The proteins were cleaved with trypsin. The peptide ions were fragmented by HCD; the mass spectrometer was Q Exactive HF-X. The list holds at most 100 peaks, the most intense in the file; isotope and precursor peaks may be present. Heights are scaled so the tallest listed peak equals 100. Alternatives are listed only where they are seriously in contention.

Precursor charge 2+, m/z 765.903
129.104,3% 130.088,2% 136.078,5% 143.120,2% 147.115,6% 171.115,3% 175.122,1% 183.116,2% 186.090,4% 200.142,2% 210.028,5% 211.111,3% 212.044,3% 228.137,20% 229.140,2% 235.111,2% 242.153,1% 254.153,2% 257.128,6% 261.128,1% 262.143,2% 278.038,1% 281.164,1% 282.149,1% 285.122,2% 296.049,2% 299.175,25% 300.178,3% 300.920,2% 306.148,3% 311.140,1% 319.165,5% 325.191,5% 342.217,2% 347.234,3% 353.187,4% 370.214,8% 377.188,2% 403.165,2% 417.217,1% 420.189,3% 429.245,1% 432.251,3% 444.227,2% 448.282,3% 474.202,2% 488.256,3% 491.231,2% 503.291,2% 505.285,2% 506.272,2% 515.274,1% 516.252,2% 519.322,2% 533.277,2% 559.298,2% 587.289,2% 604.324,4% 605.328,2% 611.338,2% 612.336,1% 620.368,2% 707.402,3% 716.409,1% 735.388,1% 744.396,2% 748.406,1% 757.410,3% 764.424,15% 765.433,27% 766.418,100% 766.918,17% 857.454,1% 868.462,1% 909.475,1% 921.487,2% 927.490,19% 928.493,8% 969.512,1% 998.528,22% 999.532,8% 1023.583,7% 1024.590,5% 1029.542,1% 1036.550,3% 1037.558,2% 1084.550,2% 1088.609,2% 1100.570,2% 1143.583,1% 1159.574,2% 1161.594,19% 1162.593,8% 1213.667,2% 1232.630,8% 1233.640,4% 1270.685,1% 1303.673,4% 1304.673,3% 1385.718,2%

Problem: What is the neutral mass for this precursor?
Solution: 1529.791 Da, calculated as (m/z − 1.00728) × 2.

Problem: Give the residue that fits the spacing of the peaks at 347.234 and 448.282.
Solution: Observed 101.048, residue mass 101.048, matched to threonine (T).

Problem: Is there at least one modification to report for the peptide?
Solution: No, there is none to report.

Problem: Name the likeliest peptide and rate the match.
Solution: LNAAYAYGSTATSIK [confident]

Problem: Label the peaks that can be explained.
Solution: {"299.175": "b3", "998.528": "y10", "228.137": "b2", "1161.594": "y11", "927.490": "y9", "1162.593": "y11 13C", "999.532": "y10 13C", "1232.630": "y12", "370.214": "b4", "928.493": "y9 13C", "257.128": "int NAA", "147.115": "y1", "136.078": "Y immonium", "1303.673": "y13", "353.187": "b4-17", "186.090": "int NA", "1233.640": "y12 13C", "707.402": "y7", "306.148": "int AAY", "129.104": "y1-18", "211.111": "b2-17", "1304.673": "y13 13C", "448.282": "y4", "300.178": "b3 13C", "347.234": "y3", "342.217": "a4", "533.277": "b5", "235.111": "int AY", "516.252": "b5-17", "587.289": "b6-17", "505.285": "a5", "519.322": "y5", "620.368": "y6", "200.142": "a2", "229.140": "b2 13C", "130.088": "y1-17", "377.188": "int AAYA", "282.149": "b3-17", "1143.583": "y11-18", "909.475": "y9-18", "281.164": "b3-18"}